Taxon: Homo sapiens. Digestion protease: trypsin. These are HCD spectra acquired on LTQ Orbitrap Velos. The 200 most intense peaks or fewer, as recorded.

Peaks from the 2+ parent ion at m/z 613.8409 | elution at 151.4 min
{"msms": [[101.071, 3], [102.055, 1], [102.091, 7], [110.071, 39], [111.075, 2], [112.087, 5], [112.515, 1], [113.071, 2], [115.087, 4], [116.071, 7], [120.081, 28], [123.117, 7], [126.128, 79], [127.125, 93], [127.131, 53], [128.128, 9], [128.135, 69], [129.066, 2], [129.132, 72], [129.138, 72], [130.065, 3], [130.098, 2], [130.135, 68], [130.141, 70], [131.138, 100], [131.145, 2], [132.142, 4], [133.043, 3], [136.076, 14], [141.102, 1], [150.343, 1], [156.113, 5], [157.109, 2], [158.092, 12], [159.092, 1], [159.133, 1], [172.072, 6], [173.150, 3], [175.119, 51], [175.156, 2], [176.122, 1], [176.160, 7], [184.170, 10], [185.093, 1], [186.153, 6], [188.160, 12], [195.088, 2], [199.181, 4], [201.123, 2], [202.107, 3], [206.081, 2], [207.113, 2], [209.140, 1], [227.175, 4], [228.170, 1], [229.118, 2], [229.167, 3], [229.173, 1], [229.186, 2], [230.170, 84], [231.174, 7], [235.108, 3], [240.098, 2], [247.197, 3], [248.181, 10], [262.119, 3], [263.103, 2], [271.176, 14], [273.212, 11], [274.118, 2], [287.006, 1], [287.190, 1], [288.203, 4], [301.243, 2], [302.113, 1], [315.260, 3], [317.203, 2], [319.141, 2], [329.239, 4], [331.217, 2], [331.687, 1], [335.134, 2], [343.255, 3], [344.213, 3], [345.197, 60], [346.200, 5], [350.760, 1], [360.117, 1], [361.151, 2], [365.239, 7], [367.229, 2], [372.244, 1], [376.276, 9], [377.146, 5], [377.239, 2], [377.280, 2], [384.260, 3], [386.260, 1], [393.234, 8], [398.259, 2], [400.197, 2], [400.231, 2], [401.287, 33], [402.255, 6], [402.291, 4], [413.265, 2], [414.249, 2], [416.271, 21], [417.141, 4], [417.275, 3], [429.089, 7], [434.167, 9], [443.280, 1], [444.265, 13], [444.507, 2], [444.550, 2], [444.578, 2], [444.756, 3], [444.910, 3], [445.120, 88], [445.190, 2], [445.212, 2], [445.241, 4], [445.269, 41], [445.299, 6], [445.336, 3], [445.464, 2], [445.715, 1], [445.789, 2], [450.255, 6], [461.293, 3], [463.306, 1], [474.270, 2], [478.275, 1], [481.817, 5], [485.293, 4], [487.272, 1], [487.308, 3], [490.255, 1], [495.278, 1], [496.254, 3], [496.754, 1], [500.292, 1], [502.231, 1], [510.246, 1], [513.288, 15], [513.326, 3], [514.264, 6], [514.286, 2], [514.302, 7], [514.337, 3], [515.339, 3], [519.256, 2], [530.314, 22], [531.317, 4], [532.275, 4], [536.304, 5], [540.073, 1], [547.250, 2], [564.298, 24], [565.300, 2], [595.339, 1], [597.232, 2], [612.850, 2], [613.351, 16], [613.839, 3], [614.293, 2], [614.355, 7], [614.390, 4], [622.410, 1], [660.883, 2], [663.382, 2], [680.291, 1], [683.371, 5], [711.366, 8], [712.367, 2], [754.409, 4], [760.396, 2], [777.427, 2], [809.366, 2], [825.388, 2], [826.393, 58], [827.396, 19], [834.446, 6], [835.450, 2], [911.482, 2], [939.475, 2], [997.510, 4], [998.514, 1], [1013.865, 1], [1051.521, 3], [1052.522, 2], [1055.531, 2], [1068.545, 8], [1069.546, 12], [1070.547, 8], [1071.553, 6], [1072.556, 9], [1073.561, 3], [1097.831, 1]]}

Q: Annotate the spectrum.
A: 112.087: immonium R-NH3, 120.081: immonium F, 126.128: tag reporter, 127.125: tag reporter, 127.131: tag reporter, 128.128: tag reporter, 128.135: tag reporter, 129.132: tag reporter, 129.138: tag reporter, 130.135: tag reporter, 130.141: tag reporter, 131.138: tag reporter, 131.145: tag reporter, 132.142: tag reporter isotope, 136.076: immonium Y, 157.109: y1-H2O+, 158.092: y1-NH3+, 175.119: y1+, 176.122: y1+ isotope, 230.170: tag ion, 231.174: tag ion isotope, 271.176: y2-NH3+, 288.203: y2+, 319.141: internal GNF, 365.239: a1+, 377.146: internal NFD, 384.260: y3-NH3+, 393.234: b1+, 401.287: y3+, 402.291: y3+ isotope, 434.167: internal GNFD, 450.255: b2+, 536.304: a3+, 564.298: b3+, 565.300: b3+ isotope, 613.839: precursor++, 663.382: y5+, 683.371: a4+, 711.366: b4+, 712.367: b4+ isotope, 760.396: y6-NH3+, 777.427: y6+, 809.366: b5-NH3+, 826.393: b5+, 827.396: b5+ isotope, 834.446: y7+, 835.450: y7+ isotope, 911.482: a6+, 939.475: b6+

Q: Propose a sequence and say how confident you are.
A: [TMT6plex]-YGNFDILR 99%

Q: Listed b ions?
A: b1, b2, b3, b4, b5 and b6.

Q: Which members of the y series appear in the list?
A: y1, y2, y3, y5, y6 and y7.

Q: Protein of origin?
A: Neprilysin (MME, P08473), residues 104 to 111.